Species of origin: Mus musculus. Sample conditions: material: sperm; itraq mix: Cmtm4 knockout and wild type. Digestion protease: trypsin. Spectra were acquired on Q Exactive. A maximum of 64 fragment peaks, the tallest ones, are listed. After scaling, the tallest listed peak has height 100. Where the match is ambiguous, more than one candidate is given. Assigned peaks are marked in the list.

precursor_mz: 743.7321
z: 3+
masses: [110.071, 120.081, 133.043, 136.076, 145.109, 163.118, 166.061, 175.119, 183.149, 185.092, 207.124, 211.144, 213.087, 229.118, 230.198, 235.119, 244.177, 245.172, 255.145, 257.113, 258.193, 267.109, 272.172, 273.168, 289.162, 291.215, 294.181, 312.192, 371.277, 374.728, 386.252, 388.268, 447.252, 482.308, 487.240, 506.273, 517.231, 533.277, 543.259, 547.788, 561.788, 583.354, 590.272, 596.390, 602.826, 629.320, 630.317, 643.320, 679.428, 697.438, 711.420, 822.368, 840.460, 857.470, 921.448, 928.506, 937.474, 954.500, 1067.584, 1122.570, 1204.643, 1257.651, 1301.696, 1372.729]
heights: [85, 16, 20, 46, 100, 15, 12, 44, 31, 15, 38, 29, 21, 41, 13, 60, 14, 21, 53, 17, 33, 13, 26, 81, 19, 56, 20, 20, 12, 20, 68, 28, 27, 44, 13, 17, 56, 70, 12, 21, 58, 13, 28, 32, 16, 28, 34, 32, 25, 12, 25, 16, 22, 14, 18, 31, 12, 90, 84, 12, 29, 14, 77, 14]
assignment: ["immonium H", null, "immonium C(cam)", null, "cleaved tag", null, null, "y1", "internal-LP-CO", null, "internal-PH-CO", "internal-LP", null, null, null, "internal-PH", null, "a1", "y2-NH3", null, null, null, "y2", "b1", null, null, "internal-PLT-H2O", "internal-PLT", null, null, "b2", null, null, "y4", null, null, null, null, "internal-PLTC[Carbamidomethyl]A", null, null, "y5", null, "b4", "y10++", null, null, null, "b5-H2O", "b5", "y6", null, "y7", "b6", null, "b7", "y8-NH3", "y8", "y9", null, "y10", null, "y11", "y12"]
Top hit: [iTRAQ4plex]-QLPLTC[Carbamidomethyl]APHLNEQTPLPR - 99%
Modified residues: an iTRAQ 4-plex tag on the N-terminus and carbamidomethylation on C6
Molecular formula: C95[13C]3H161N28[15N]O28S
Theoretical neutral mass: 2228.1858 Da
Error: -5.1 ppm
Intensity explained: 60%
Cleavages seen: 15 of 17
Taxon: Mus musculus
Order taken from the database: P3-L4, P15-L16